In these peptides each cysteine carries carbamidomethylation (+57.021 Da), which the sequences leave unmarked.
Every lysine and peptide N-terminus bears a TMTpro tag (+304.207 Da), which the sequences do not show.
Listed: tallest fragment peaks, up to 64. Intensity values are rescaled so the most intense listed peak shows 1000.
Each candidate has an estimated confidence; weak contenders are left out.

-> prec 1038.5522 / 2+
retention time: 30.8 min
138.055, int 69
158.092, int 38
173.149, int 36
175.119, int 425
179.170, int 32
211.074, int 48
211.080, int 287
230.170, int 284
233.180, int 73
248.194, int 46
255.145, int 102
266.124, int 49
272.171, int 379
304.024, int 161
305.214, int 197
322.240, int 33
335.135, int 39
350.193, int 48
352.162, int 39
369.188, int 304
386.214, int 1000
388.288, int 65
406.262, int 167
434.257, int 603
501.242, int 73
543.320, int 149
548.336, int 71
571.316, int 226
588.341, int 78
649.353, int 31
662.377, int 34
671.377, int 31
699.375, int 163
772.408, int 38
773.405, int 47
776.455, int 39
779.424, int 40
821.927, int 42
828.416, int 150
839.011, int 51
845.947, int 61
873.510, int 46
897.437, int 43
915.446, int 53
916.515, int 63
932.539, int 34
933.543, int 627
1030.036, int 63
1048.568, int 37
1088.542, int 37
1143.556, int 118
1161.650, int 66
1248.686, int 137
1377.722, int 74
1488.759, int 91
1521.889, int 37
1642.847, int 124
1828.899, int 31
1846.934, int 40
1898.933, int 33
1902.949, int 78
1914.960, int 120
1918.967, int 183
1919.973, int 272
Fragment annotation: 175.119 y1 +R, 272.171 y2 +P, 386.214 y3 +N, 501.242 y4 +D, 933.543 y5 +K, 1048.568 y6 +D, 1161.650 y7 +L, 1248.686 y8 +S, 1377.722 y9 +E, 1642.847 y11 +HQ, 821.927 y11++, 434.257 b1 +E, 571.316 b2 +H, 699.375 b3 +Q, 828.416 b4 +E, 915.446 b5 +S, 1143.556 b7 +LD, 845.947 b9++ +KD, 158.092 y1-NH3, 255.145 y2-NH3, 369.188 y3-NH3, 916.515 y5-NH3, 1488.759 y10-NH3, 897.437 b5-H2O, 779.424 b8-H2O++, 406.262 a1, 543.320 a2, 671.377 a3, 1030.036 precursor-NH3++, 266.124 int. HQ, 548.336 int. DK, 662.377 int. KDN, 305.214 whole tag
First choice: EHQESLDKDNPR
Reliability: 99%
Mods: only the fixed ones; Elemental formula: C75[13C]14H144N22[15N]4O30; Error: +0.3 ppm; Intensity explained: 70%; Backbone bonds with an ion: 11 of 11; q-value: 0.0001; From protein: Cytochrome P450 2C11 (Cyp2c11, P08683); Protein positions: 250-261; Organism: Rattus norvegicus

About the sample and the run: Sample species: Rattus norvegicus. Digestion protease: trypsin. Fragmentation by HCD; spectra measured on Q Exactive HF.